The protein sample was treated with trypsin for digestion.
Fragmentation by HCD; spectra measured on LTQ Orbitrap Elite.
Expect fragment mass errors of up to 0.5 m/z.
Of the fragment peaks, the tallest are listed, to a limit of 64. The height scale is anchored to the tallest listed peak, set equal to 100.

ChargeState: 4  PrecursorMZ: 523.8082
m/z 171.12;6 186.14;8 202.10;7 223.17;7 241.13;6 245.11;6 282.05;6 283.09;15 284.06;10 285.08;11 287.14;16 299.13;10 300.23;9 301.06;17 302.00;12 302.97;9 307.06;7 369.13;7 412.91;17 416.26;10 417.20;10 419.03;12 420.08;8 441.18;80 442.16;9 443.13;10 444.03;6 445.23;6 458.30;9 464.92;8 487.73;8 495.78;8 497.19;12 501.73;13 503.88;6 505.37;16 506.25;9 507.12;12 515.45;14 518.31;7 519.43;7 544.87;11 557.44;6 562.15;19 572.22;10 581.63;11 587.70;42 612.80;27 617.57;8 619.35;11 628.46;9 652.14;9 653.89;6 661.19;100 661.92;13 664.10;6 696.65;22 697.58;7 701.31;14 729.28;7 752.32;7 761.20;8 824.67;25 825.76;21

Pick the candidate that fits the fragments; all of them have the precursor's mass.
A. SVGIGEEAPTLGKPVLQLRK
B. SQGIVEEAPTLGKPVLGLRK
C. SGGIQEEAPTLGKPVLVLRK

C - SGGIQEEAPTLGKPVLVLRK.

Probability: 0.99
Peak identities:
416.26 → y3
515.45 → y4
628.46 → y5
824.67 → y7
612.80 → y11++
661.19 → y12++
441.18 → y12+++
696.65 → y13++
464.92 → y13+++
761.20 → y14++
202.10 → b3
443.13 → b5
572.22 → b6
701.31 → b7
587.70 → y16-H2O+++
519.43 → precursor-H2O++++